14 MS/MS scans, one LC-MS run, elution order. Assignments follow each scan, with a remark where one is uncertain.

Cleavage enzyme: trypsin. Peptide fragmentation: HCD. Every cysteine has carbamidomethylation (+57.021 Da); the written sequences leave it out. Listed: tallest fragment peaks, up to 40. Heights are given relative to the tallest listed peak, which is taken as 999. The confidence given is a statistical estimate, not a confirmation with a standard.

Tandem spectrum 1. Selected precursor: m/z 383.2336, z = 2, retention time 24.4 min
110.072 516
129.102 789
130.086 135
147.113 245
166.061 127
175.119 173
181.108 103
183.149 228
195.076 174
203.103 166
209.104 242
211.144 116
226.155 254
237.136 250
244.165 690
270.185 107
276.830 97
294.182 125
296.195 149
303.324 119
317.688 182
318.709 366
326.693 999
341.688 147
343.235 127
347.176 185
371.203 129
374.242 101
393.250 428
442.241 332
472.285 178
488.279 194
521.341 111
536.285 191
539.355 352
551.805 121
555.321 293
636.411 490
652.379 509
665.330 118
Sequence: IPLAHSK (0.90)
Peak assignments: immonium H 110.072, y1-H2O 129.102, y1-NH3 130.086, y1 147.113, a2 183.149, b2 211.144, y6-H2O^2 317.688, y6^2 326.693, y3 371.203, y4 442.241, y5 555.321, y6 652.379

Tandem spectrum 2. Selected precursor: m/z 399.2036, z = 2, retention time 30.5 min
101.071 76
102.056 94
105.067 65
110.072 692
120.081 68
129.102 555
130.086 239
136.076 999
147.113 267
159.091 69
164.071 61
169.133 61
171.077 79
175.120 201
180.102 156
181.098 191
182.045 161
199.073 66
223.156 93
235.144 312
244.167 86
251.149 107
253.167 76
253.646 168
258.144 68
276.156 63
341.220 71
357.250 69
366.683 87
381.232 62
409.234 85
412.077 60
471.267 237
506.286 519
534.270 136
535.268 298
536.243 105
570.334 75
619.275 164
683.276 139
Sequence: none found

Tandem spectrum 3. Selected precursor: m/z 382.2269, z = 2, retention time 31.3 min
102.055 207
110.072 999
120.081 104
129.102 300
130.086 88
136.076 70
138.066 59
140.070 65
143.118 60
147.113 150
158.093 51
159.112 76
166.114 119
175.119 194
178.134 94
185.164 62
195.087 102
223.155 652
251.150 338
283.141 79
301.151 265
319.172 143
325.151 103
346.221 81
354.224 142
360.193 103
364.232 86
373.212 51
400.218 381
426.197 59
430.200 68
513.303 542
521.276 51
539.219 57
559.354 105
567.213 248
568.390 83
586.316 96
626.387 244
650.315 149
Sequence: no confident match

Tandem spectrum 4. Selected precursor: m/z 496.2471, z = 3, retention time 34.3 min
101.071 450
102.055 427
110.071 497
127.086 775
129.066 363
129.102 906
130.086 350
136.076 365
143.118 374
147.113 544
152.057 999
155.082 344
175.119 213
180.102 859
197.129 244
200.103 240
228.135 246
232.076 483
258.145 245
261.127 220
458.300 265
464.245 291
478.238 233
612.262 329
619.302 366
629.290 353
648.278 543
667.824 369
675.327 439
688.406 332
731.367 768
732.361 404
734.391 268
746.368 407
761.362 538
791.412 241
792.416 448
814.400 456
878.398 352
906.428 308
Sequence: no confident match

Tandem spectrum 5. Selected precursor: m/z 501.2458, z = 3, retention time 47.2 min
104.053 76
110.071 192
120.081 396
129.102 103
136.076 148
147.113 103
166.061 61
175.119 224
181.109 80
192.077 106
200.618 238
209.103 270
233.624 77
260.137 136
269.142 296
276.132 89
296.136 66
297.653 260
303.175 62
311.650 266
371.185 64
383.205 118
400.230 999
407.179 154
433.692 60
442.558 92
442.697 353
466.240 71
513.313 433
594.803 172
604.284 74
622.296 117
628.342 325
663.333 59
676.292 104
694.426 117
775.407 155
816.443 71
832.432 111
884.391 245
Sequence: no reliable match

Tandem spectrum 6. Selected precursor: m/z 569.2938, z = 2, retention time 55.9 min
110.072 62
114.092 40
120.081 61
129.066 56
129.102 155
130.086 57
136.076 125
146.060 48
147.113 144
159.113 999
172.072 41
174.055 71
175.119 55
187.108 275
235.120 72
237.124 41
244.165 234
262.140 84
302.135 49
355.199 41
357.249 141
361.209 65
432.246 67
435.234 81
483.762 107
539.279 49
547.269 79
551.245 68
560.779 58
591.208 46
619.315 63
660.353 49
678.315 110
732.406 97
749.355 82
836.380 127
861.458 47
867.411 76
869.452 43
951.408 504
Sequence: unassigned
Some peaks fit a peptide that may have been co-isolated: SVDSAMDAVDK, charge 2, m/z 569.26; its peaks: y1 147.113, b2 187.108, y2 262.140, b3 302.135, y3 361.209, y4 432.246, y5 547.269, y6 678.315, y8 836.380, y9 951.408

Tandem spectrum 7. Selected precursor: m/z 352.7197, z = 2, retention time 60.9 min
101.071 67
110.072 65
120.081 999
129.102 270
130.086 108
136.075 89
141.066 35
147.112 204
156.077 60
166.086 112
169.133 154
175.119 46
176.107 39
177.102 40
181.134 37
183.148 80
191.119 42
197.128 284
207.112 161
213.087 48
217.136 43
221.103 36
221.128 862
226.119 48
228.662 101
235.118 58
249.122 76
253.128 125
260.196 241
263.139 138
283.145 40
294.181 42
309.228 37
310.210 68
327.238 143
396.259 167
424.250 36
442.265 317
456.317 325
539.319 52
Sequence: unassigned

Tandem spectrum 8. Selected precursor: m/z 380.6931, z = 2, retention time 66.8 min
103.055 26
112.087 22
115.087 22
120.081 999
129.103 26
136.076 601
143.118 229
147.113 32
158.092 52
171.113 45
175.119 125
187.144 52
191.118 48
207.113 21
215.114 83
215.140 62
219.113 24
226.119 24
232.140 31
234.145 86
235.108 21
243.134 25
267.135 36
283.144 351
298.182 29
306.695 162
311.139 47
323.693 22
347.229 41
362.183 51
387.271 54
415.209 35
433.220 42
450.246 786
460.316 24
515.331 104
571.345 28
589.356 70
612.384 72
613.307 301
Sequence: unknown

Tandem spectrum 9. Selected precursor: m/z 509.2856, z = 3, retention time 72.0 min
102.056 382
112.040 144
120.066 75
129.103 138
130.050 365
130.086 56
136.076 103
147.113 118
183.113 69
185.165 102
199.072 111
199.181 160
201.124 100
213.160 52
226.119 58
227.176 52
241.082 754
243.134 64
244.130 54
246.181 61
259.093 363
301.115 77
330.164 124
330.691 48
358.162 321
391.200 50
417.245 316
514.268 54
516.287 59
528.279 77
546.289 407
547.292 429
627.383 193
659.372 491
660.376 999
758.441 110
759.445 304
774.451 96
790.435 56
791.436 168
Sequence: no reliable match

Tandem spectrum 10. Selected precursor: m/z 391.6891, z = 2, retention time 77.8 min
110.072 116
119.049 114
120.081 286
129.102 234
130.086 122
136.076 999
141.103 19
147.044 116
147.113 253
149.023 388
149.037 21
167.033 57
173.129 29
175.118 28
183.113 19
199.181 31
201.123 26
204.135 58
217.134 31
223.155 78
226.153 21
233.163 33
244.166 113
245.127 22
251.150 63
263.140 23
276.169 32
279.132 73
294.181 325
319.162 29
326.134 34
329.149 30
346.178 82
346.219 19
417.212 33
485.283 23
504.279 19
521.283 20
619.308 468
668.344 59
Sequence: no reliable match

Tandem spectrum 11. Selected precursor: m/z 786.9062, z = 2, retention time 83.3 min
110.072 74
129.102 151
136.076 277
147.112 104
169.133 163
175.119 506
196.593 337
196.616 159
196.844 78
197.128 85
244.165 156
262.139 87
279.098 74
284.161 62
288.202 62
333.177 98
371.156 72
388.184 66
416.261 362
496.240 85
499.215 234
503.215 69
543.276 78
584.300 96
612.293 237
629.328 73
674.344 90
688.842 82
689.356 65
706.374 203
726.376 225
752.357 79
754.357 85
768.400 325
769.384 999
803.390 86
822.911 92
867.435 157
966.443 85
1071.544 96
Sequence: not identified

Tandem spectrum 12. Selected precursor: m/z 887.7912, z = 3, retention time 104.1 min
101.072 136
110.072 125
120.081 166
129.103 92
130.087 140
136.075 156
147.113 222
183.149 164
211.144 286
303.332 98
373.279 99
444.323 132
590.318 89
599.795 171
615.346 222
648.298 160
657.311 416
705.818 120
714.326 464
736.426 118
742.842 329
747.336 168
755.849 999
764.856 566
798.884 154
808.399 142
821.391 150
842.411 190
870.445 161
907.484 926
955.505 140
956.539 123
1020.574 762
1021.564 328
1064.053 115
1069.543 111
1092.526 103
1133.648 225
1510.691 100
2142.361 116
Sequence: no confident match

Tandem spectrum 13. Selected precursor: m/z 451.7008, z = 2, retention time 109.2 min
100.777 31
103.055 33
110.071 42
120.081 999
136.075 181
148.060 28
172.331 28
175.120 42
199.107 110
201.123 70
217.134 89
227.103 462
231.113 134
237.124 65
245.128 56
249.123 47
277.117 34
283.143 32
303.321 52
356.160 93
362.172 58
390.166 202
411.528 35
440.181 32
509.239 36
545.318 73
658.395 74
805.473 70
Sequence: none found

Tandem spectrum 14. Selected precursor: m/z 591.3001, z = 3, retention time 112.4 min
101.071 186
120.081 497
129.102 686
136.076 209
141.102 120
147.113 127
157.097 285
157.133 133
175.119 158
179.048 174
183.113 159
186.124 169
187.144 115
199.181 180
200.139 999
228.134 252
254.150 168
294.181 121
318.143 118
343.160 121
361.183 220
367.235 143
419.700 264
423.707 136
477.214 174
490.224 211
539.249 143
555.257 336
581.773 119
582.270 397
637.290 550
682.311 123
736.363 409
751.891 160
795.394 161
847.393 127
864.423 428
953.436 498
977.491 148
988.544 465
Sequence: no reliable match